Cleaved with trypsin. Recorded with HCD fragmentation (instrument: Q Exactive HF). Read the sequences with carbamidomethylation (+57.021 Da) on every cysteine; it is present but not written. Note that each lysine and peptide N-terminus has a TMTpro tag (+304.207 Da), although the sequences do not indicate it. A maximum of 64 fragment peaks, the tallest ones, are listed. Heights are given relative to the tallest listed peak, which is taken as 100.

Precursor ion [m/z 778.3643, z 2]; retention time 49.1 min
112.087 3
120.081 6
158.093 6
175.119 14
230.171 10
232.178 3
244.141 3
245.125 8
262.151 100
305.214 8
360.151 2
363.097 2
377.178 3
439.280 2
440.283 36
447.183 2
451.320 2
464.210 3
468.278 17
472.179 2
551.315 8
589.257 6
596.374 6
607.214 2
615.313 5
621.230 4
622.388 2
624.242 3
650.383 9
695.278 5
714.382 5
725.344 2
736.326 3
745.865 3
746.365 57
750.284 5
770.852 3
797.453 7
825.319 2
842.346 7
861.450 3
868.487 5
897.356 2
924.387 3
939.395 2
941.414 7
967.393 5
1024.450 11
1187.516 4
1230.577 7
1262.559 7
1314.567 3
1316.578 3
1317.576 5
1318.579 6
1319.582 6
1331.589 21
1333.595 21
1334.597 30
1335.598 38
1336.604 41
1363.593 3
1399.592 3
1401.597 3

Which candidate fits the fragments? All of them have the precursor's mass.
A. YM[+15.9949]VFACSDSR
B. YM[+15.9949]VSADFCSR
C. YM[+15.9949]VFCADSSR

Option A.

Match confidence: 99%
Peak annotations: y1 at 175.119, y2 at 262.151, y3 at 377.178, y4 at 464.210, y5 at 624.242, y6 at 695.278, y7 at 842.346, y8 at 941.414, b1 at 468.278, b2 at 615.313, b3 at 714.382, b4 at 861.450, y1-NH3 at 158.093, y2-H2O at 244.141, y2-NH3 at 245.125, y3-NH3 at 360.151, y4-NH3 at 447.183, y5-NH3 at 607.214, y7-NH3 at 825.319, y8-NH3 at 924.387, y9-CH4SO at 1024.450, b2-CH4SO at 551.315, b3-CH4SO at 650.383, b4-CH4SO at 797.453, b5-CH4SO at 868.487, b8-CH4SO at 1230.577, b9-H2O at 1363.593, a1 at 440.283, precursor-CH4SO++ at 746.365, internal CSD at 363.097, Imm-R-NH3 at 112.087, Imm-F at 120.081, intact tag at 305.214